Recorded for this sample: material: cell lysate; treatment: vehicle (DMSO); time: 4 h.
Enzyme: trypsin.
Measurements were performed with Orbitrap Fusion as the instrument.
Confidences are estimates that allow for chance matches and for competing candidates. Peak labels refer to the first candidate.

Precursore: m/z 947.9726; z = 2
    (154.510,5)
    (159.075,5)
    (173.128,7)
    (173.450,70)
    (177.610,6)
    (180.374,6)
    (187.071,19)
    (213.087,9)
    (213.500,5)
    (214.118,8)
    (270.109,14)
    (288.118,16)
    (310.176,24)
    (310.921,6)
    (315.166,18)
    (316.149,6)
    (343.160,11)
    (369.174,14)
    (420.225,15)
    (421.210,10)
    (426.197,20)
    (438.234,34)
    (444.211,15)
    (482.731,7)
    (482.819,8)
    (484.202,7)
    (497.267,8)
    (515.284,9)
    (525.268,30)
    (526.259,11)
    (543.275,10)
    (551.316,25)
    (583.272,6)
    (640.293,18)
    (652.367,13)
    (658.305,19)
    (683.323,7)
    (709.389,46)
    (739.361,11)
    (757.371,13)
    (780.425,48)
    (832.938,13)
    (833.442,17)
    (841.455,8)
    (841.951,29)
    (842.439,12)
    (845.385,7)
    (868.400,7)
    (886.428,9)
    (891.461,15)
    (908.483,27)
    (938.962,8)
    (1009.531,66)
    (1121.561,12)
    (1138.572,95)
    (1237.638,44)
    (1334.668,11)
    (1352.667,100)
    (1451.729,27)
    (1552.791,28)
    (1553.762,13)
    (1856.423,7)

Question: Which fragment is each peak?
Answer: y2 310.176 | y3 438.234 | y4 551.316 | y5 652.367 | y6 709.389 | y7 780.425 | y8 908.483 | y9 1009.531 | y10 1138.572 | y11 1237.638 | y12 1352.667 | y13 1451.729 | y14 1552.791 | b3 214.118 | b4 343.160 | b5 444.211 | b6 543.275 | b7 658.305 | b8 757.371 | b9 886.428 | y3-H2O 420.225 | y3-NH3 421.210 | y8-NH3 891.461 | y10-NH3 1121.561 | y12-H2O 1334.668 | b5-H2O 426.197 | b6-H2O 525.268 | b7-H2O 640.293 | b8-H2O 739.361 | b9-H2O 868.400 | a4 315.166 | a6 515.284 | p-H2O++ 938.962 | internal GT 159.075 | internal GE 187.071 | internal GET-H2O 270.109 | internal GET 288.118 | internal TVD 316.149

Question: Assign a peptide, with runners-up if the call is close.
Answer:
  GVGETVDVETQAGTIQYK	99%

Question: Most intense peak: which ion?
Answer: Ion: y12. m/z: 1352.667. Corresponds to the last 12 residues (DVETQAGTIQYK), charge 1+.

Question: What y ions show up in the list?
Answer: y2, y3, y4, y5, y6, y7, y8, y9, y10, y11, y12, y13 and y14.

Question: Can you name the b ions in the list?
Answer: b3, b4, b5, b6, b7, b8 and b9.

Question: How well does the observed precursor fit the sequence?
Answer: Calculated m/z: 947.9733; error: -0.7 ppm.